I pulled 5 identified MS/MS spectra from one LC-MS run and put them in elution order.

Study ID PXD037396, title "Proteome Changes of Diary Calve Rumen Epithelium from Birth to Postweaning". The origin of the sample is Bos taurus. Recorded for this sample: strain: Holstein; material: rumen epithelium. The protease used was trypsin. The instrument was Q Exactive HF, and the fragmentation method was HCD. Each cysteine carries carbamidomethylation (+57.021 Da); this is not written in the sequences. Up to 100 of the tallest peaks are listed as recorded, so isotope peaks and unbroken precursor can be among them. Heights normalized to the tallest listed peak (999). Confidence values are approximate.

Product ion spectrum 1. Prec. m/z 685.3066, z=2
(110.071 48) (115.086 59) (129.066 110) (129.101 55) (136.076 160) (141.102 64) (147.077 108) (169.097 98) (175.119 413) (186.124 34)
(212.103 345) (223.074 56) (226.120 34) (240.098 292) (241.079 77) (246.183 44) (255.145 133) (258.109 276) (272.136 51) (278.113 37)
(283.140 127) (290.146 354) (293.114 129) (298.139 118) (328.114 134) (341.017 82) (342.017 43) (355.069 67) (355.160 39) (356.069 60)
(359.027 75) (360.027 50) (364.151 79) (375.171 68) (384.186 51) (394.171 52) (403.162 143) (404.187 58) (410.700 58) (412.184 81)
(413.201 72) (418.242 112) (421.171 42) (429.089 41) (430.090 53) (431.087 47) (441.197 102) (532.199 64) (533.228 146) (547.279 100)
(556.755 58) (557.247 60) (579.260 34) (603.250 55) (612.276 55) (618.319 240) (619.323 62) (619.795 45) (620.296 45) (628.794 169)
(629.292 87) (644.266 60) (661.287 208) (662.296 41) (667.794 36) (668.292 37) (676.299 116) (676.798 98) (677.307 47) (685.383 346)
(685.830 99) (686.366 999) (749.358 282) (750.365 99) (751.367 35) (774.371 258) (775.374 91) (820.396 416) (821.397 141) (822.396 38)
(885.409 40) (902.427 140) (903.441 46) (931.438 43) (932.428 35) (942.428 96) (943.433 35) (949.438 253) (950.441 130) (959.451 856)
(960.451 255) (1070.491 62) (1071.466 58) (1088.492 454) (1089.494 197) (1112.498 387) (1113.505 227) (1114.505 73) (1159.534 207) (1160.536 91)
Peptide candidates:
#1 EQYEAMAEKN(+0.98)R, confident, 99%
Molecular formula: C56H88N16O22S
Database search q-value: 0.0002
Peaks accounted for: 136.076 (imm(Y)), 175.119 (y1), 240.098 (b2-H2O), 241.079 (b2-NH3), 258.109 (b2), 272.136 (y2-H2O), 290.146 (y2), 293.114 (internal-YE), 364.151 (internal-YEA), 403.162 (b3-H2O), 410.700 (y7++), 418.242 (y3), 421.171 (b3), 532.199 (b4-H2O), 547.279 (y4), 556.755 (y9++), 612.276 (y10-NH3++), 618.319 (y5), 619.323 (y5 isotope), 676.299 (parent-H2O++), 676.798 (parent-H2O++ isotope), 749.358 (y6), 750.365 (y6 isotope), 751.367 (y6 2nd isotope), 820.396 (y7), 821.397 (y7 isotope), 822.396 (y7 2nd isotope), 931.438 (y8-H2O), 949.438 (y8), 950.441 (y8 isotope), 1112.498 (y9), 1113.505 (y9 isotope), 1114.505 (y9 2nd isotope)

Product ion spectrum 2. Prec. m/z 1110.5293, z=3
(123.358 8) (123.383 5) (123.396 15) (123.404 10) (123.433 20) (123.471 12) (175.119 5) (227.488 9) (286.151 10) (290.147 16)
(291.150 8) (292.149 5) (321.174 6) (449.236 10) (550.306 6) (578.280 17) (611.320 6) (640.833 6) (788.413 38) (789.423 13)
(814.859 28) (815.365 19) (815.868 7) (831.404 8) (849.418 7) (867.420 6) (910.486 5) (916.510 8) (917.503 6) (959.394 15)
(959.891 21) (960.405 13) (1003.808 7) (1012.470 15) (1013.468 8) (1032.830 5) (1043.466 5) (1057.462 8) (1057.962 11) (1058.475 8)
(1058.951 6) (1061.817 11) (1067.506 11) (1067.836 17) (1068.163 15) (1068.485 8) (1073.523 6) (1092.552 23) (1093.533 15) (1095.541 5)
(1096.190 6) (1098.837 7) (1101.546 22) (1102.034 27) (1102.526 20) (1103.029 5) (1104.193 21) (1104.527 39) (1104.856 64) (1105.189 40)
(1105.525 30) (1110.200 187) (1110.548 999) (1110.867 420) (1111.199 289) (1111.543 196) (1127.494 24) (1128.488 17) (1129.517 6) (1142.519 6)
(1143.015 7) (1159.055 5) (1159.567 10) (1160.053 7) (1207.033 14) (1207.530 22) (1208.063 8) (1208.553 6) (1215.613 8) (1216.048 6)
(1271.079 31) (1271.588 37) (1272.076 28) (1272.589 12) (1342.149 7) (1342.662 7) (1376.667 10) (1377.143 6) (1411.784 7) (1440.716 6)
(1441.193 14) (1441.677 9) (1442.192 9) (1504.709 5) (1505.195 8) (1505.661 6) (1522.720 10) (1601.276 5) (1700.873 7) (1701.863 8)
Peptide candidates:
#1 REPVEQTGDDERTDCEPVGLEKPIEQSSK isolated at M+1, probable, 90%
Molecular formula: C136H222N40O55S
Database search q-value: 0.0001
Peaks accounted for: 286.151 (b2), 321.174 (y3), 449.236 (y4), 578.280 (y5), 611.320 (b5), 788.413 (y7), 789.423 (y7 isotope), 814.859 (b14++), 815.365 (b14++ isotope), 815.868 (b14++ 2nd isotope), 916.510 (y8), 959.394 (b16++), 959.891 (b16++ isotope), 1012.470 (b9), 1013.468 (b9 isotope), 1057.462 (b18++), 1057.962 (b18++ isotope), 1092.552 (y19-H2O++), 1101.546 (y19++), 1104.193 (parent-H2O+++), 1104.527 (parent-H2O+++ isotope), 1104.856 (parent-H2O+++ 2nd isotope), 1105.189 (parent-H2O+++ 3rd isotope), 1127.494 (b10), 1128.488 (b10 isotope), 1142.519 (b20++), 1143.015 (b20++ isotope), 1159.055 (y20++), 1207.033 (b21++), 1207.530 (b21++ isotope), 1208.063 (y21-NH3++), 1271.079 (b22++), 1271.588 (b22++ isotope), 1411.784 (y13), 1504.709 (b26++), 1700.873 (y15), 1701.863 (y15 isotope)

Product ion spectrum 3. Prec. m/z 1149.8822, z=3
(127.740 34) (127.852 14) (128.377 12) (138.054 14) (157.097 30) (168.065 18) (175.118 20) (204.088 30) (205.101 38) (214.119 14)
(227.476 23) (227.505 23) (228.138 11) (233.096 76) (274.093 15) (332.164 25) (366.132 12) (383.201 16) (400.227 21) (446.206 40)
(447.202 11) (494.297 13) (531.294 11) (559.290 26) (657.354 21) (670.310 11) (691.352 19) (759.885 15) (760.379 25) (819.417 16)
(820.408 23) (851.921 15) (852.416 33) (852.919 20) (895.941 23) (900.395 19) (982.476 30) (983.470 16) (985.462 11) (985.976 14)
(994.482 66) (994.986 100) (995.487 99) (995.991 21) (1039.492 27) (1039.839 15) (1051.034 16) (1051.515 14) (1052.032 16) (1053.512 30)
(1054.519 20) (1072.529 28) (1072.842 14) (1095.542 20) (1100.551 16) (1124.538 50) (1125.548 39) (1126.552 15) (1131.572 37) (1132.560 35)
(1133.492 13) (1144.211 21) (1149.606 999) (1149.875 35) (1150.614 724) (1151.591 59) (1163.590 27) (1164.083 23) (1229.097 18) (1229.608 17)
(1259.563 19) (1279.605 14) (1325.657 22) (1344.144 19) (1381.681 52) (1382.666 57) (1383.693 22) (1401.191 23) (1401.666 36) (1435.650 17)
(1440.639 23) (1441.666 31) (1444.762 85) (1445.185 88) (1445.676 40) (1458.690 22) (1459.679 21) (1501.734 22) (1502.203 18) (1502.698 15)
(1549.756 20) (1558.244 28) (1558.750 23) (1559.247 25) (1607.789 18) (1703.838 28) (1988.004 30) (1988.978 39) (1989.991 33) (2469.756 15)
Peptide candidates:
#1 TMVNISDQTMHSIPTSPSHGSIAAYQGFSPQR isolated at M+2, confident, 98%
Molecular formula: C147H229N43O49S2
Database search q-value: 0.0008
Species: Bos taurus
Peaks accounted for: 175.118 (y1), 205.101 (a2), 233.096 (b2), 332.164 (b3), 383.201 (y3-NH3), 400.227 (y3), 446.206 (b4), 531.294 (a5), 559.290 (b5), 691.352 (y6), 759.885 (y14++), 819.417 (y7), 851.921 (y16++), 852.416 (y16++ isotope), 852.919 (y16++ 2nd isotope), 982.476 (y8), 983.470 (y8 isotope), 985.462 (y19-H2O++), 985.976 (y19-NH3++), 994.482 (y19++), 994.986 (y19++ isotope), 995.487 (y19++ 2nd isotope), 995.991 (y19++ 3rd isotope), 1051.034 (y20++), 1053.512 (y9), 1054.519 (y9 isotope), 1124.538 (y10), 1125.548 (y10 isotope), 1126.552 (y10 2nd isotope), 1381.681 (y13), 1435.650 (y27-NH3++), 1440.639 (b13-H2O), 1441.666 (b13-NH3), 1458.690 (b13), 1501.734 (y14-NH3)

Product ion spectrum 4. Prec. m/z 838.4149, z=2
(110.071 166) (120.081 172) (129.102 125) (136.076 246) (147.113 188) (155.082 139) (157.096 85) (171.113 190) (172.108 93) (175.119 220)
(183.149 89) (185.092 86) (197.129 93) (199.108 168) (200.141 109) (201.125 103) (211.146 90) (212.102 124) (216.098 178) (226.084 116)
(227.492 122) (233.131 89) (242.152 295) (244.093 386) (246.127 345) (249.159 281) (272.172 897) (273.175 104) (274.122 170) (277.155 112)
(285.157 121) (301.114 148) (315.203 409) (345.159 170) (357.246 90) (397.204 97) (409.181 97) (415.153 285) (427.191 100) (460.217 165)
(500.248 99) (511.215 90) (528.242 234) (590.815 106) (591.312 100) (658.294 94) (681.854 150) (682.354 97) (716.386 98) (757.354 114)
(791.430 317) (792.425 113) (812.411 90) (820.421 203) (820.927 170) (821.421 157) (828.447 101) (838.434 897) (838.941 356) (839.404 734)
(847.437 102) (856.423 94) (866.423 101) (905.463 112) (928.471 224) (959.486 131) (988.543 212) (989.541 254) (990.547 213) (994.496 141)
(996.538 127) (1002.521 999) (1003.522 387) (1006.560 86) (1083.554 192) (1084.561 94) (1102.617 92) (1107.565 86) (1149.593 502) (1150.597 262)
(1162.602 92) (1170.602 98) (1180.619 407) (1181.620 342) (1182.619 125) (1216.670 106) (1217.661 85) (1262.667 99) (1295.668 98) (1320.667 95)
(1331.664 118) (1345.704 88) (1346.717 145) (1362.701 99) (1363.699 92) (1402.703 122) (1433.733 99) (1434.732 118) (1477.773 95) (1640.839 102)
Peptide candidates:
#1 CLASGEVMISALGDPR, probable, 85%
Molecular formula: C69H118N20O24S2
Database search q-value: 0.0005
Species: Bos taurus
Peptide ends: one end was not made by the enzyme
Peaks accounted for: 175.119 (y1), 246.127 (a2), 272.172 (y2), 273.175 (y2 isotope), 274.122 (b2), 345.159 (b3), 427.191 (y4-NH3), 1331.664 (y13), 1402.703 (y14)

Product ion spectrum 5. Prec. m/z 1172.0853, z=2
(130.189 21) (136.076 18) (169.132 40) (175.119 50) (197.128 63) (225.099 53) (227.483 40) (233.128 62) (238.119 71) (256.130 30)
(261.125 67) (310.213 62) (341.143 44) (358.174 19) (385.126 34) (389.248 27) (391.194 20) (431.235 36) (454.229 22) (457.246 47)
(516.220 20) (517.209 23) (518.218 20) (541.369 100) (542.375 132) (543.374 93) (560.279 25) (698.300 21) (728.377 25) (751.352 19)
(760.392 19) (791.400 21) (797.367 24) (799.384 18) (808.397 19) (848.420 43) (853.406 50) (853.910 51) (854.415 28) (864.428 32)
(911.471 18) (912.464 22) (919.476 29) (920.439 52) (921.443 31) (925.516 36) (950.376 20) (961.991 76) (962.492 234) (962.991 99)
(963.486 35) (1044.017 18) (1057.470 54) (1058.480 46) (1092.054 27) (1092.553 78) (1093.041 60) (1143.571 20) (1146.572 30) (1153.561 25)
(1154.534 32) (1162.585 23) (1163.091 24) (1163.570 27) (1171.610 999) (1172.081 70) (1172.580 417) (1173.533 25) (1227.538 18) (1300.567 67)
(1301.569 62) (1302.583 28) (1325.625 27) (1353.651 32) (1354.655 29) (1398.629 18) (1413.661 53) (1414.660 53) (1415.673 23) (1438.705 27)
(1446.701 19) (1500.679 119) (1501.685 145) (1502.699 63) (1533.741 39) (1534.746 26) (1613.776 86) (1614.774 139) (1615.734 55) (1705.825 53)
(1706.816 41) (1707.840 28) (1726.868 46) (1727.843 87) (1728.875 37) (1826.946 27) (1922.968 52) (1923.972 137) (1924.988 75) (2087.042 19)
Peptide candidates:
#1 ASPYPVILSLENHCSLEQQR isolated at M+2, confident, 98%
Molecular formula: C101H161N29O33S
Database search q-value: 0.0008
Species: Bos taurus
Peaks accounted for: 136.076 (imm(Y)), 175.119 (y1), 238.119 (b3-H2O), 256.130 (b3), 310.213 (internal-PVI), 358.174 (internal-PYP), 385.126 (internal-HCS), 431.235 (y3), 457.246 (internal-PYPV), 560.279 (y4), 760.392 (y6), 791.400 (b14++), 920.439 (y7), 921.443 (y7 isotope), 961.991 (y16++), 962.492 (y16++ isotope), 962.991 (y16++ 2nd isotope), 963.486 (y16++ 3rd isotope), 1057.470 (y8), 1058.480 (y8 isotope), 1092.054 (y18++), 1092.553 (y18++ isotope), 1162.585 (parent-NH3++), 1163.091 (parent-NH3++ isotope), 1300.567 (y10), 1301.569 (y10 isotope), 1302.583 (y10 2nd isotope), 1413.661 (y11), 1414.660 (y11 isotope), 1415.673 (y11 2nd isotope), 1500.679 (y12), 1501.685 (y12 isotope), 1502.699 (y12 2nd isotope), 1613.776 (y13), 1614.774 (y13 isotope), 1726.868 (y14), 1922.968 (y16), 1923.972 (y16 isotope), 1924.988 (y16 2nd isotope)